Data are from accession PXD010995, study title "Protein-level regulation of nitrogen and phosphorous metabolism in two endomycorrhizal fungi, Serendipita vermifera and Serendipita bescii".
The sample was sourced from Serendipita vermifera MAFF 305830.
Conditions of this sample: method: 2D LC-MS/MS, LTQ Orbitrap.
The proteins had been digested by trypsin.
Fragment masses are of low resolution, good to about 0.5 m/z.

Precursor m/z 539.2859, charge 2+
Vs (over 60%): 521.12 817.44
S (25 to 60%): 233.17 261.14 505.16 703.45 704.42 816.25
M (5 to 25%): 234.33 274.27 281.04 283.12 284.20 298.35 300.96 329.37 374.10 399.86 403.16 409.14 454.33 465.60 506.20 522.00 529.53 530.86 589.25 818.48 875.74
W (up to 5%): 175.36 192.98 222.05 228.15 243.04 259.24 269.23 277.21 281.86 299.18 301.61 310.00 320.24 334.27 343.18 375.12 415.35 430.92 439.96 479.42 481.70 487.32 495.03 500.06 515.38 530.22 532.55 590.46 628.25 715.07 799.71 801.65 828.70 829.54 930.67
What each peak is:
| m/z | ion |
|---|---|
| 274.27 | y(2)+ |
| 403.16 | y(3)+ |
| 589.25 | y(5)+ |
| 704.42 | y(6)+ |
| 817.44 | y(7)+ |
| 465.60 | y(8)++ |
| 261.14 | b(2)+ |
| 374.10 | b(3)+ |
| 243.04 | b(2)-H2O+ |
| 233.17 | a(2)+ |
| 375.12 | b(3)+ isotope |
| 818.48 | y(7)+ isotope |
Suggested sequence: FLIDGQ(deam)EVR
How sure: 95%
Theoretical neutral mass: 1076.5502 Da
Precursor error: +6.5 ppm
Protein: Glycoside hydrolase family 16 protein (M408DRAFT_114310, A0A0C2XKC0)
Residues: 199-207
Precursor neutral mass: 1076.557 Da